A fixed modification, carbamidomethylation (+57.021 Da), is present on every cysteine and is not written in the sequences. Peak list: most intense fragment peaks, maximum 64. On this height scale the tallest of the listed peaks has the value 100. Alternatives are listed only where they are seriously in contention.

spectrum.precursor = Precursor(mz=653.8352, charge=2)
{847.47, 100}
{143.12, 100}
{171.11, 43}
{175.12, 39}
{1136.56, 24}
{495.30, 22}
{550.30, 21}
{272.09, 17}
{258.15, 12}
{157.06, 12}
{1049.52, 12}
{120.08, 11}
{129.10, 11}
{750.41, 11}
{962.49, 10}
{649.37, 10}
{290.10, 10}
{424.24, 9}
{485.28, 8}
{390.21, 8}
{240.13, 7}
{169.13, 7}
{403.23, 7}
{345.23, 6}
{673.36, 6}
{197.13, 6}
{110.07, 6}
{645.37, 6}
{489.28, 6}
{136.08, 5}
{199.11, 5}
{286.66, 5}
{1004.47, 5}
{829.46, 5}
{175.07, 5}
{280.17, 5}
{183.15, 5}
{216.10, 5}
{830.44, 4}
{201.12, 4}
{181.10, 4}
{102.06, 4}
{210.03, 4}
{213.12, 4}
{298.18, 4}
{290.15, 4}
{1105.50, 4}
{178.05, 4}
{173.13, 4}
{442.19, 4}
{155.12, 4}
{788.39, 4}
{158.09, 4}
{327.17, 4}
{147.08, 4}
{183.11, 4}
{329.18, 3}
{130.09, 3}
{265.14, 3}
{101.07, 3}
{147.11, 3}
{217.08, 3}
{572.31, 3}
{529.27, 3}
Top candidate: GISSDPTVFLDR (confidence 0.99)
Molecular formula: C57H91N15O20
Calculated mass: 1305.6565 Da
Precursor error: -0.5 ppm
Cleavages seen: 10 of 11
Measured neutral mass: 1305.656 Da
Order not fixed by the main ion series: G1-I2
Marked peaks: 120.08 immonium F, 143.12 a2, 147.08 internal-SS-28, 157.06 internal-SS-18, 158.09 y1-17, 171.11 b2, 173.13 internal-IS-28, 175.07 internal-SS, 175.12 y1, 181.10 internal-PT-18, 183.11 internal-IS-18, 199.11 internal-PT, 201.12 internal-IS, 240.13 b3-18, 258.15 b3, 272.09 internal-SSD-18, 280.17 internal-PTV-18, 290.10 internal-SSD, 290.15 y2, 298.18 internal-PTV, 327.17 b4-18, 403.23 y3, 424.24 y7^2+, 442.19 b5-18, 550.30 y4, 649.37 y5, 750.41 y6, 829.46 y7-18, 830.44 y7-17, 847.47 y7, 962.49 y8, 1049.52 y9, 1136.56 y10

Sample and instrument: The specimen is from Homo sapiens. Experimental condition: material: colon tissue; method: LC-MS/MS, Q Exactive HF. Dissociation method: HCD.